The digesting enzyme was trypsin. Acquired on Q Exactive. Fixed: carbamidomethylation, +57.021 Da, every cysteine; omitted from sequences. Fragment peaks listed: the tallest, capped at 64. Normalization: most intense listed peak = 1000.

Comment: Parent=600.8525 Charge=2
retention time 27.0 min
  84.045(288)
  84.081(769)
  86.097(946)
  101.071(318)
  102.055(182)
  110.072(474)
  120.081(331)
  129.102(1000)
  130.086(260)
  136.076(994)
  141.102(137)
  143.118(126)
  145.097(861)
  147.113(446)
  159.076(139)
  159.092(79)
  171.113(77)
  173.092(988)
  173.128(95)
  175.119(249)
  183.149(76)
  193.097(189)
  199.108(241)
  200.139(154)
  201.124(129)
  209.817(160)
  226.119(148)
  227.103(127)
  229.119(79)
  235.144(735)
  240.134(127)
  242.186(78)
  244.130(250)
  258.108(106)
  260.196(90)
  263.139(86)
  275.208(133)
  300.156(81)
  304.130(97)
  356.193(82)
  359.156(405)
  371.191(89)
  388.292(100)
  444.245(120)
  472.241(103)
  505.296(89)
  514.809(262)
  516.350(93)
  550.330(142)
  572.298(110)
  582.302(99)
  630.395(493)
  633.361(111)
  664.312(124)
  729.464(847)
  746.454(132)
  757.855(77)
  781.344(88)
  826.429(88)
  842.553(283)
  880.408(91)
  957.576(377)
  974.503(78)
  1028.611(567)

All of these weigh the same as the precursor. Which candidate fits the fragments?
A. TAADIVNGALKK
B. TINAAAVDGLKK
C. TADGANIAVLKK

A

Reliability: confident, 99%
Assignments: 84.081 imm. K-NH3, 86.097 imm. L/I, 129.102 y1-H2O+, 130.086 y1-NH3+, 145.097 a2+, 147.113 y1+, 173.092 b2+, 201.124 int(DI-CO), 226.119 b3-H2O+, 229.119 int(DI), 242.186 int(LK), 244.130 b3+, 258.108 int(AAD), 275.208 y2+, 300.156 int(ADI), 356.193 int(NGAL), 359.156 b4+, 371.191 int(AADI), 388.292 y3+, 444.245 a5+, 472.241 b5+, 514.809 y10++, 516.350 y5+, 550.330 y11++, 630.395 y6+, 729.464 y7+, 842.553 y8+, 957.576 y9+, 1028.611 y10+